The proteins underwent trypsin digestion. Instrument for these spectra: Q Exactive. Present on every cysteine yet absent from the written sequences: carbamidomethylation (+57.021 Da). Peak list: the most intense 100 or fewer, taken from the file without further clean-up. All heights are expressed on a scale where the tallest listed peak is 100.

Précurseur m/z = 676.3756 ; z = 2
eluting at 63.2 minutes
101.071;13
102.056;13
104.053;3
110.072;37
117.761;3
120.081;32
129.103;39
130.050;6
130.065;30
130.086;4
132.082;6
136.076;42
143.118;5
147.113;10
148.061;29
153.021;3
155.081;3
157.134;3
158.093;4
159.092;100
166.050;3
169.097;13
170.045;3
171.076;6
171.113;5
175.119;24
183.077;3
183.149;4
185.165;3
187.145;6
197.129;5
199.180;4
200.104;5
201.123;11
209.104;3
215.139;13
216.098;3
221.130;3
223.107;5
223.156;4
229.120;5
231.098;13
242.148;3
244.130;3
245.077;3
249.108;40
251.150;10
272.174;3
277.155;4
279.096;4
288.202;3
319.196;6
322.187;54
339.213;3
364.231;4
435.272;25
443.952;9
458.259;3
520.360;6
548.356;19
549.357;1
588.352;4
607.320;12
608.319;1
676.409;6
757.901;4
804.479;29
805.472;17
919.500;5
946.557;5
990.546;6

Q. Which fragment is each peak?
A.
101.07: imm. Q
102.06: imm. E
110.07: imm. H
130.05: y1-H2O
148.06: y1
157.13: a2
159.09: imm. W
187.15: internal-IT-CO
197.13: internal-IT-H2O
209.10: internal-AH
215.14: internal-IT
223.16: internal-HL-CO
231.10: y2-H2O
242.15: internal-LQ
249.11: y2
251.15: internal-HL
322.19: b3
435.27: b4
520.36: a5
548.36: b5
549.36: b5 iso1
804.48: b7
990.55: b8

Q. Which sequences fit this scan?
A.
#1 IAHLLQQWITE (99%)

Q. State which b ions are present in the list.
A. b3, b4, b5, b7 and b8.

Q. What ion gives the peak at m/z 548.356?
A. The signal at m/z 548.356 corresponds to b5, namely the first 5 residues (IAHLL), charge 1+.

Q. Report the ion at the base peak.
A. That's imm. W at m/z 159.092, in other words the immonium ion of tryptophan.